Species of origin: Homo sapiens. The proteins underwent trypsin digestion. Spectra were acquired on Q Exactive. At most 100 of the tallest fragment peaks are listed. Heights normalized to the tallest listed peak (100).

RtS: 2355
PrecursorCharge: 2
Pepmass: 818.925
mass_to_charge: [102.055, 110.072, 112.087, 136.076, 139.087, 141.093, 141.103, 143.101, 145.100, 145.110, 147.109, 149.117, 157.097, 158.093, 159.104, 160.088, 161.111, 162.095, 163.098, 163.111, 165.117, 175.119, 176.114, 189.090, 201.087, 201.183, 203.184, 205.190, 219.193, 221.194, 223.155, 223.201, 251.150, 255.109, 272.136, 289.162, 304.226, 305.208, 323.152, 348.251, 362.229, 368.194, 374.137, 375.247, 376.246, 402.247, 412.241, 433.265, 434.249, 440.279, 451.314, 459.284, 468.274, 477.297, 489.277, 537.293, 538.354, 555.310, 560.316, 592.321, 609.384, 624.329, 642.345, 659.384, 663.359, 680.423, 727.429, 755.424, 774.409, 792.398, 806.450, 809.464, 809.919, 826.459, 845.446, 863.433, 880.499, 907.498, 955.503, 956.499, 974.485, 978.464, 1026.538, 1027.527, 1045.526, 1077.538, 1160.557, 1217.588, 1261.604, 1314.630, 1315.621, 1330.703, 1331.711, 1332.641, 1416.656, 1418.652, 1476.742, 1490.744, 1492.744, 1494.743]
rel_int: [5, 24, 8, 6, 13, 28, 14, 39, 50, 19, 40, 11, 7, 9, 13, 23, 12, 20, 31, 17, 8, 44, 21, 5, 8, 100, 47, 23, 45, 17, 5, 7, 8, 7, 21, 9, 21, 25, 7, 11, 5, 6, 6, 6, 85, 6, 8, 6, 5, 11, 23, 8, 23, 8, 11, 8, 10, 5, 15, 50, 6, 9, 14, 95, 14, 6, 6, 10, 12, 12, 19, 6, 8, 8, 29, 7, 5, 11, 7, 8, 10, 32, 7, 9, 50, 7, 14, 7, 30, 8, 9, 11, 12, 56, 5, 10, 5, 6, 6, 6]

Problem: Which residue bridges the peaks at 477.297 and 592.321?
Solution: It works out to 115.024, which fits aspartate (D) (residue mass 115.027).

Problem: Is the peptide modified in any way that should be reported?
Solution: Modified: yes (an iTRAQ 8-plex tag on the N-terminus).

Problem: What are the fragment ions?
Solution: y(1) = 175.119, y(2) = 289.162, y(3) = 402.247, y(4) = 489.277, y(5) = 560.316, y(6) = 659.384, y(7) = 774.409, y(8) = 845.446, y(9) = 974.485, y(10) = 1045.526, y(11) = 1160.557, y(12) = 1261.604, b(1) = 376.246, b(2) = 477.297, b(3) = 592.321, b(4) = 663.359, b(5) = 792.398, b(6) = 863.433, b(7) = 978.464, b(8) = 1077.538, y(1)-NH3 = 158.093, y(2)-NH3 = 272.136, y(6)-NH3 = 642.345, y(10)-H2O = 1027.527, b(2)-H2O = 459.284, b(10)-H2O = 1217.588, a(1) = 348.251, precursor-H2O++ = 809.919, Imm-E = 102.055, Imm-R-NH3 = 112.087

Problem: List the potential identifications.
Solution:
1. [iTRAQ8plex]-ATDAEADVASLNR | confident, 99%

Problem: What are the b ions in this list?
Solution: b1, b2, b3, b4, b5, b6, b7 and b8.

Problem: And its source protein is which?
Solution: Tropomyosin beta chain (TPM2, P07951), residues 78 to 90 (shared; other genes: 1).

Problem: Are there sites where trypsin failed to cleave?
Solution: No, none.